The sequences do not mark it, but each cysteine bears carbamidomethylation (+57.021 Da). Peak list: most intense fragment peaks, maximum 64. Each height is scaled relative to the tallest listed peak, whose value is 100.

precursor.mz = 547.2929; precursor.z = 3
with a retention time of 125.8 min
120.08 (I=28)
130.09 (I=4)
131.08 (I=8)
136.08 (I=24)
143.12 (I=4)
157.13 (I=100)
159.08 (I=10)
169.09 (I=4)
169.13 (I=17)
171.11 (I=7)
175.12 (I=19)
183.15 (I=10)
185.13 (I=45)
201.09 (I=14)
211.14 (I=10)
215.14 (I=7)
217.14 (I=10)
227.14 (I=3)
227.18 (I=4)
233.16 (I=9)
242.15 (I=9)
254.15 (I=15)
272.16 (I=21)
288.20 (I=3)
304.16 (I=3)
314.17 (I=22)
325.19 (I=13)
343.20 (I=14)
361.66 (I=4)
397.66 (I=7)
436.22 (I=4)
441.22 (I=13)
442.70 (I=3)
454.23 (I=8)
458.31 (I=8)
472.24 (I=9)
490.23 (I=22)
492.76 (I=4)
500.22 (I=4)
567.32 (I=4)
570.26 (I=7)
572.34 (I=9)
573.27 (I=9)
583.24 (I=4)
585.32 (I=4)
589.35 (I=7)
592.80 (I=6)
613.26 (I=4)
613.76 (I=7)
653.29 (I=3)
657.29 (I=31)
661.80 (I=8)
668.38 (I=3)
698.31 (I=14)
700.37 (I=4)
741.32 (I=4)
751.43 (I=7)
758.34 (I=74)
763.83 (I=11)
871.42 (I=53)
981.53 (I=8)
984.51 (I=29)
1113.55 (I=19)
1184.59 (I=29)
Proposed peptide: ALSAIAELLTSEHER
Probability correct: 0.99
Modifications: none
Backbone bonds with an ion: 13 of 14
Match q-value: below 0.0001
Order not fixed by the main ion series: A1-L2
Fragment ions:
120.08 (I=28) "none"
130.09 (I=4) "none"
131.08 (I=8) "internal SA-CO"
136.08 (I=24) "none"
143.12 (I=4) "none"
157.13 (I=100) "a2"
159.08 (I=10) "internal SA"
169.09 (I=4) "none"
169.13 (I=17) "none"
171.11 (I=7) "none"
175.12 (I=19) "y1"
183.15 (I=10) "none"
185.13 (I=45) "b2"
201.09 (I=14) "internal AE"
211.14 (I=10) "none"
215.14 (I=7) "internal LT"
217.14 (I=10) "none"
227.14 (I=3) "none"
227.18 (I=4) "internal LL"
233.16 (I=9) "none"
242.15 (I=9) "none"
254.15 (I=15) "b3-H2O"
272.16 (I=21) "b3"
288.20 (I=3) "none"
304.16 (I=3) "y2"
314.17 (I=22) "internal IAE"
325.19 (I=13) "b4-H2O"
343.20 (I=14) "b4"
361.66 (I=4) "none"
397.66 (I=7) "none"
436.22 (I=4) "y7++"
441.22 (I=13) "y3"
442.70 (I=3) "none"
454.23 (I=8) "none"
458.31 (I=8) "none"
472.24 (I=9) "none"
490.23 (I=22) "none"
492.76 (I=4) "y8++"
500.22 (I=4) "none"
567.32 (I=4) "none"
570.26 (I=7) "y4"
572.34 (I=9) "none"
573.27 (I=9) "none"
583.24 (I=4) "none"
585.32 (I=4) "none"
589.35 (I=7) "none"
592.80 (I=6) "y10++"
613.26 (I=4) "none"
613.76 (I=7) "none"
653.29 (I=3) "none"
657.29 (I=31) "y5"
661.80 (I=8) "none"
668.38 (I=3) "none"
698.31 (I=14) "none"
700.37 (I=4) "none"
741.32 (I=4) "y6-NH3"
751.43 (I=7) "b8-H2O"
758.34 (I=74) "y6"
763.83 (I=11) "none"
871.42 (I=53) "y7"
981.53 (I=8) "none"
984.51 (I=29) "y8"
1113.55 (I=19) "y9"
1184.59 (I=29) "y10"

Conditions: The analysed material came from Mus musculus. The peptides come from proteins digested with trypsin. Tandem mass spectra were obtained on Q Exactive Plus.